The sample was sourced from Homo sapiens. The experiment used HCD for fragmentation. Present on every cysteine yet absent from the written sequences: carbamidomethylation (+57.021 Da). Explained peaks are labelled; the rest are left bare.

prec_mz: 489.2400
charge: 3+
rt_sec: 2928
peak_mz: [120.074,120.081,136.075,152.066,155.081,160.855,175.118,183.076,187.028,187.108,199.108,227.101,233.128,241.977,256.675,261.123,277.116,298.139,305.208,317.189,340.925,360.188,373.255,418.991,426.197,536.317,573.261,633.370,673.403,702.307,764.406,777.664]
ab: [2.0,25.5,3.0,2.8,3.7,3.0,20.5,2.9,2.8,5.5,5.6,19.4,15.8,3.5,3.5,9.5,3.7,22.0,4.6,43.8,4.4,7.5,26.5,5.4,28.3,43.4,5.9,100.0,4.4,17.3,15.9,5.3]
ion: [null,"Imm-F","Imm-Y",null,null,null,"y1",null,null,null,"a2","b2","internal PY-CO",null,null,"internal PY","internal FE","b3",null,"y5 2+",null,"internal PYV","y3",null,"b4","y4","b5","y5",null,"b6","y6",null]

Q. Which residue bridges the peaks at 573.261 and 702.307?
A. Gap of 129.046 observed, consistent with residue mass 129.043 for glutamate (E).

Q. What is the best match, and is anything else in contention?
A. PEAQFEMPYVVR [almost certain]

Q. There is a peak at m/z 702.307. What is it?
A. m/z 702.307 is b6: the first 6 residues (PEAQFE), charge 1+.

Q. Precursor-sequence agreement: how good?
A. Against the calculated m/z of 489.2430, the error is -6.1 ppm.

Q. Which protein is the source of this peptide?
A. Protein arginine N-methyltransferase 5 (PRMT5, O14744), residues 494 to 505.